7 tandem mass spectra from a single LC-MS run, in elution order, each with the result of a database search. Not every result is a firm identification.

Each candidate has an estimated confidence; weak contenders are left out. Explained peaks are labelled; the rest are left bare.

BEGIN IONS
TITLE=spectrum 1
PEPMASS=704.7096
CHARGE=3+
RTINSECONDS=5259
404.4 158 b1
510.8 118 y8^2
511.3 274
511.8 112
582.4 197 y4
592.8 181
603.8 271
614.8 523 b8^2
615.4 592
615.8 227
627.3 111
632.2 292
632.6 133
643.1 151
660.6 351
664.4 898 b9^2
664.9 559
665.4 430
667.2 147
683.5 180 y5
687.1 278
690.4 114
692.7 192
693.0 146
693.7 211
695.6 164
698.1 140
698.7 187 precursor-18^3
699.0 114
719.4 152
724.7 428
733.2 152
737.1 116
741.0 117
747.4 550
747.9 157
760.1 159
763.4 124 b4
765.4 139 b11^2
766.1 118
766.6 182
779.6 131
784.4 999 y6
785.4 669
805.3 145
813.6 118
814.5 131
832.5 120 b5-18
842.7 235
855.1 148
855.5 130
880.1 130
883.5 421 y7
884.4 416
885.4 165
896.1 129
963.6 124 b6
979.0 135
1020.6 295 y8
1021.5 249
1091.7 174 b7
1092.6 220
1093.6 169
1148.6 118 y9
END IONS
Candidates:
1. [+304.2071]-VPMMSLQHVTTPYFR picked at isotope +1 [0.85]
Elemental formula: C90[13C]7H152N22[15N]2O24S2 | Matched intensity: 31% | Order not shown by the fragments: P2-M4, S5-L6, P12-R15

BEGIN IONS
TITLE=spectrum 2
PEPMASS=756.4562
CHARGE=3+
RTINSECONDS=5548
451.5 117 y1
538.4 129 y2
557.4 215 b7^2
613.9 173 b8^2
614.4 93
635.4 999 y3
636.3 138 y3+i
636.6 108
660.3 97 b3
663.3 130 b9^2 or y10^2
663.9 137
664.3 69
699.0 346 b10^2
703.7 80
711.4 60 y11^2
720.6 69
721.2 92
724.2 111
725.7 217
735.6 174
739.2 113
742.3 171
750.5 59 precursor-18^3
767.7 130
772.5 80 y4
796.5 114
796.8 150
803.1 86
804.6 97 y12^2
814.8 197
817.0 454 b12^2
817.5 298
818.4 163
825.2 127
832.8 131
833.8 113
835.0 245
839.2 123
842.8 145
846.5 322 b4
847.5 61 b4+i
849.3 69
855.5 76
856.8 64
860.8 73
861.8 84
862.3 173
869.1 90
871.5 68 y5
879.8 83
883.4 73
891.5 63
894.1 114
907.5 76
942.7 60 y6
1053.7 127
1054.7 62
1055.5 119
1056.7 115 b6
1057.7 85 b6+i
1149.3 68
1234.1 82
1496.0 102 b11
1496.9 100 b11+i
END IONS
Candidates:
1. [+304.2071]-NIQWPLGIVAVHPSK[+304.2071] [0.99]
Elemental formula: C94[13C]14H173N23[15N]4O25 | Error: +0.9 ppm | Matched intensity: 45% | Order not shown by the fragments: N1-Q3, P5-L6

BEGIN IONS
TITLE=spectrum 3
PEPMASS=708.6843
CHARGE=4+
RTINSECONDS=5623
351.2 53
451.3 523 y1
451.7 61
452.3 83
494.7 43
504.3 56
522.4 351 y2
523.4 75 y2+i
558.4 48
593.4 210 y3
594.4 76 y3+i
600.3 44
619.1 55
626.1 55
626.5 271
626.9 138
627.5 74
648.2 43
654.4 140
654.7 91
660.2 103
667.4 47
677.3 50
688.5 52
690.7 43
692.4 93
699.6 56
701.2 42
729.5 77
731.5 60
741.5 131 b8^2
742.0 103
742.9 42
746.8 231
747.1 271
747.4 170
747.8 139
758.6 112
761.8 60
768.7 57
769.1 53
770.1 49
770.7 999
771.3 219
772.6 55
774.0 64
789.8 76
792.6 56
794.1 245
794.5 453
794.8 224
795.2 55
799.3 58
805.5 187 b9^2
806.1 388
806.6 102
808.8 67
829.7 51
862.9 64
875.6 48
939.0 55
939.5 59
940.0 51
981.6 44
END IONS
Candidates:
1. [+304.2071]-QVFGEAIK[+304.2071]QPGITFIAAK[+304.2071] picked at isotope +1 [0.90]
Elemental formula: C114[13C]21H219N25[15N]6O33 | Matched intensity: 19% | Order not shown by the fragments: Q1-K8, P10-I15

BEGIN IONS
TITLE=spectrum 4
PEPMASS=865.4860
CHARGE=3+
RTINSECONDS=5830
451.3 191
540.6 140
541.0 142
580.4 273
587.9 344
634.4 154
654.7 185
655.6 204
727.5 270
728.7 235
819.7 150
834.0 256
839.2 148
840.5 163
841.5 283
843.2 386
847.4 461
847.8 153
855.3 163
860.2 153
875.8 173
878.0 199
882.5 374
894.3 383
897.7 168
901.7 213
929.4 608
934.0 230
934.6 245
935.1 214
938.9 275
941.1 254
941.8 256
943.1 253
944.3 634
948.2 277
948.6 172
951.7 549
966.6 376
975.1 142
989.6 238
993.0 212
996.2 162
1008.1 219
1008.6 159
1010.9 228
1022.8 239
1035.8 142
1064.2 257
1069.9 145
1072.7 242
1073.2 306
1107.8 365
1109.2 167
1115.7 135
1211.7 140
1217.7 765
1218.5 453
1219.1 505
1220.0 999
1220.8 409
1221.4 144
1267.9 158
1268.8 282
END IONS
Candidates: no peptide assigned

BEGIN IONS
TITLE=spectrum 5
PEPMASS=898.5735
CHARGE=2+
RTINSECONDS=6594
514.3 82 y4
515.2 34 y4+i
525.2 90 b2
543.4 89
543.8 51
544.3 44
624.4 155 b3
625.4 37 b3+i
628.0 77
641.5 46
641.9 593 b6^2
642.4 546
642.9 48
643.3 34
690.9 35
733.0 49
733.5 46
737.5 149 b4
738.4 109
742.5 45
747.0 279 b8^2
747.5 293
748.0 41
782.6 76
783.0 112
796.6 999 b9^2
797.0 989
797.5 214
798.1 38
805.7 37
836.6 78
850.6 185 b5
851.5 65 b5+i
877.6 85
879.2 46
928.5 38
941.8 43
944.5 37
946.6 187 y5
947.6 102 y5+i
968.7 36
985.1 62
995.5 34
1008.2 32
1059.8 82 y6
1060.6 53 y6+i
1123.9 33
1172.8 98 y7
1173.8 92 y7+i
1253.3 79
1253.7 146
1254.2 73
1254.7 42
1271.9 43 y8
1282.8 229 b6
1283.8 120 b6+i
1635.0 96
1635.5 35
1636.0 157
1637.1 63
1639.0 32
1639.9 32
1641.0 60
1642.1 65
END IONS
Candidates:
1. [+304.2071]-GYVIIK[+304.2071]PLVW [0.99]
Elemental formula: C77[13C]14H144N14[15N]4O18 | Error: +3.7 ppm | Matched intensity: 45% | Order not shown by the fragments: G1-Y2, P7-L8

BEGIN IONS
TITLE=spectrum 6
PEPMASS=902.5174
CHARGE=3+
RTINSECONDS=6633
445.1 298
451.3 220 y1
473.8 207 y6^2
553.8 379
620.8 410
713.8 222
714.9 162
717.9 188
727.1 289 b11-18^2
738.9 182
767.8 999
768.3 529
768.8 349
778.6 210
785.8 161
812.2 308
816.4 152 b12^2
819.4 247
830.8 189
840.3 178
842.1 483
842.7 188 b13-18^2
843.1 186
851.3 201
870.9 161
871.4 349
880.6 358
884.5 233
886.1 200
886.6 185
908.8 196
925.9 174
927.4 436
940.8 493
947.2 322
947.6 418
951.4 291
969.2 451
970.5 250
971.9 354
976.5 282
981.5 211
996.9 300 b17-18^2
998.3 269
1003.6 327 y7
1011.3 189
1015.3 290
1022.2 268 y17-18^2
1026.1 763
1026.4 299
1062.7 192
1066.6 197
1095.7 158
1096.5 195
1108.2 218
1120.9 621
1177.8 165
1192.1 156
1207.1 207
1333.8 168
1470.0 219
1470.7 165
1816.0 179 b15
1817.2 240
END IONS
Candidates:
1. [+304.2071]-LLILNLTGNTLC[+57.0215]AGGPPDEK[+304.2071] picked at isotope +1 [0.50]
2. [+304.2071]-WSLEVGQVYVITVDVFDK[+304.2071] [0.10]
The evidence is split between these peptides.

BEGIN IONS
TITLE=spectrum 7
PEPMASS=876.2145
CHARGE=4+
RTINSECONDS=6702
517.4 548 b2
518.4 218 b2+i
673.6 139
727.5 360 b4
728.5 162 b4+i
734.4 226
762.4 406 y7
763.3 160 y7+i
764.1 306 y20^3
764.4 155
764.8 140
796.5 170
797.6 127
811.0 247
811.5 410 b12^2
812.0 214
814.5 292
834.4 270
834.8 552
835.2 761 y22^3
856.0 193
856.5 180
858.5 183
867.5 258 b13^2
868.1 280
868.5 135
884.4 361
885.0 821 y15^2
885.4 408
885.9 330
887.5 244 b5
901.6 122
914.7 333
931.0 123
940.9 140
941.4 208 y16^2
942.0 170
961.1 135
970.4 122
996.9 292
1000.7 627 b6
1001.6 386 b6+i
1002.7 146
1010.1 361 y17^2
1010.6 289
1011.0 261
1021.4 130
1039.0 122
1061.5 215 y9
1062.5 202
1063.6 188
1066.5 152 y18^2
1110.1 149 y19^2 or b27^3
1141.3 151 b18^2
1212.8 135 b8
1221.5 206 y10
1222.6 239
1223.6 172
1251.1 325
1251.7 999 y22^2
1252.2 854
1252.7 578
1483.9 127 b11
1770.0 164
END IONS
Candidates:
1. [+304.2071]-VLPIC[+57.0215]LPDASIHLPPN[+0.9840]THC[+57.0215]WISGWGSIR [0.40]
2. [+304.2071]-VLPIC[+57.0215]LPDASIHLPPNTHC[+57.0215]WISGWGSIR picked at isotope +1 [0.40]
Deamidation and a 13C precursor both add about 1 Da.

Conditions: This one is from Macaca mulatta. Recorded for this sample: run type: fraction series; material: seminal fluid; mixed conditions: pre-THC, moderate THC, heavy THC and post-discontinuation samples plus pooled reference. The proteins were cleaved with trypsin. Data were collected on Orbitrap Fusion. Expect fragment mass errors of up to 0.5 m/z.